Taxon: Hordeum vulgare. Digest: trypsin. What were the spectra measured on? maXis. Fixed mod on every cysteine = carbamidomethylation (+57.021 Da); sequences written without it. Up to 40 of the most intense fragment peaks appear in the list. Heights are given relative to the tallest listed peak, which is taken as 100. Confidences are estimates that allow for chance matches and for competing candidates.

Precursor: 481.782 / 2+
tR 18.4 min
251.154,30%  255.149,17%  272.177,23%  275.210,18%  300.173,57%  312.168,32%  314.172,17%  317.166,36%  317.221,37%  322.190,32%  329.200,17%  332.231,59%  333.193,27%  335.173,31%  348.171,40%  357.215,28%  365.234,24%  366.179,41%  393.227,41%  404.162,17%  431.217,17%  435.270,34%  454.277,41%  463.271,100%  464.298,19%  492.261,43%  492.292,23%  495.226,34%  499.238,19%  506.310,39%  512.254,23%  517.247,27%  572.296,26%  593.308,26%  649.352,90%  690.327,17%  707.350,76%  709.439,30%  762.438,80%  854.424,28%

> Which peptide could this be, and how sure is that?
TVIWMGKK
Probability: 0.99
Other candidates: -

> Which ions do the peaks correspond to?
| m/z | ion |
|---|---|
| 275.21 | y2 |
| 332.23 | y3 |
| 463.27 | y4 |
| 649.35 | y5 |
| 762.44 | y6 |
| 317.17 | int MGK |

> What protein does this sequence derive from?
Uncharacterized protein (LOC123408103, A0A287XP46), residues 432 to 439 (shared; other genes: 6).

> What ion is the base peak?
What appears at m/z 463.271 is y4, namely the last 4 residues (MGKK), charge 1+.